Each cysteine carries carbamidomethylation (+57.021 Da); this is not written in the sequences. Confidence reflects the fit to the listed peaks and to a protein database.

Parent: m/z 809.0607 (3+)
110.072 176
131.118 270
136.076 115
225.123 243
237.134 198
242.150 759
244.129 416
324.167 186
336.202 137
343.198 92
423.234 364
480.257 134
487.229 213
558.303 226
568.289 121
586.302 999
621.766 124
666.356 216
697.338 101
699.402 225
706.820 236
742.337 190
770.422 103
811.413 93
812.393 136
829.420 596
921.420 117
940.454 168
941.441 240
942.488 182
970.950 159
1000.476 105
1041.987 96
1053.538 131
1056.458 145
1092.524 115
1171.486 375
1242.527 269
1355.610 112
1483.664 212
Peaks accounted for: [(244.129, "y(3)"), (343.198, "y(4)"), (480.257, "y(5)"), (666.356, "y(7)"), (829.420, "y(8)"), (1092.524, "y(20)++"), (242.150, "b(2)"), (811.413, "b(7)"), (940.454, "b(8)"), (1053.538, "b(9)"), (706.820, "b(12)++"), (1483.664, "b(13)"), (742.337, "b(13)++"), (1041.987, "b(18)++"), (225.123, "b(2)-NH3"), (237.134, "internal VH"), (324.167, "internal SVH"), (336.202, "internal VHV"), (423.234, "internal SVHV"), (487.229, "internal YSVH"), (110.072, "imm. H"), (136.076, "imm. Y")]
Assignment: LQPFHSTELEDDAIYSVHVPAG
Estimated confidence: confident
Molecular formula: C109H161N27O36
Monoisotopic mass: 2424.1598 Da
Error: +0.2 ppm
Backbone bonds with an ion: 11 of 21
Neutral mass: 2424.160 Da
Order not shown by the fragments: L1-Q2, P3-T7, E10-D12, S16-V17, P20-G22

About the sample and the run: Material from Homo sapiens was analysed. Ions fragmented via HCD.